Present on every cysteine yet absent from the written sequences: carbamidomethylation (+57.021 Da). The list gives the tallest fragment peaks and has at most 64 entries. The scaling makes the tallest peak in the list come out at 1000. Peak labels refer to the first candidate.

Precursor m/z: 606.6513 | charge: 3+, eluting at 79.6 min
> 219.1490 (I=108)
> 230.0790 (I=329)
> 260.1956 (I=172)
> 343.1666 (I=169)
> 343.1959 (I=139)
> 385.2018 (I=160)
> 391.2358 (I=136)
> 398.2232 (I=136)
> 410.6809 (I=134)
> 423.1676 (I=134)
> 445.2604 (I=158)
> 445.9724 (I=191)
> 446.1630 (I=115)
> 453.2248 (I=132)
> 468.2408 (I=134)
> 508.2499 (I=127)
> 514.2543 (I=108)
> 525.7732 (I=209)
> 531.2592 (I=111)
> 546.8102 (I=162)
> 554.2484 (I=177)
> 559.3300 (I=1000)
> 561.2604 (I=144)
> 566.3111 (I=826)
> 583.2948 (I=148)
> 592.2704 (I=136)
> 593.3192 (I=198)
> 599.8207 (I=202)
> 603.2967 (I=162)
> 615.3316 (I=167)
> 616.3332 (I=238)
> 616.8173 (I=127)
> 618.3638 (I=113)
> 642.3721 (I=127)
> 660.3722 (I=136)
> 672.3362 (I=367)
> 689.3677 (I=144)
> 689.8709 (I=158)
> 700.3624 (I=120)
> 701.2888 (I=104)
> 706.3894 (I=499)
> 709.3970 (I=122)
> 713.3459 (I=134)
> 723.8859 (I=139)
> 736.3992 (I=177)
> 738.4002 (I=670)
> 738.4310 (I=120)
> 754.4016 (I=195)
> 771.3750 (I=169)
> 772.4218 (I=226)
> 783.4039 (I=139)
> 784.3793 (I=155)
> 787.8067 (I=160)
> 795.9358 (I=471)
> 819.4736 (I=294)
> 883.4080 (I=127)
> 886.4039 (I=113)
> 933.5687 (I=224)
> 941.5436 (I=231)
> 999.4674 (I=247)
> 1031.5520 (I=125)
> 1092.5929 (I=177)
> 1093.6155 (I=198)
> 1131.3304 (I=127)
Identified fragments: 230.0790 b2; 260.1956 y2; 343.1666 b3; 391.2358 y3; 546.8102 y9++; 559.3300 y5; 615.3316 y10++; 689.3677 y6-NH3; 706.3894 y6; 738.4002 y12++; 771.3750 b13-NH3++; 819.4736 y7; 886.4039 b7; 999.4674 b8; 1092.5929 y9
Ranked matches:
* DNIVFHCIIFPAMLK 99%
Modified residues: only the fixed ones
Chemical formula: C85H132N20O20S2
Precursor mass error: -2.6 ppm
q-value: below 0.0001
Measured neutral mass: 1816.932 Da
Order not fixed by the main ion series: D1-N2, V4-F5, P11-A12, L14-K15

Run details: Sampled organism(s): Flavobacterium johnsoniae. Experimental condition: medium: CYE medium. The protease here was trypsin. Mass spectrometer: timsTOF Pro.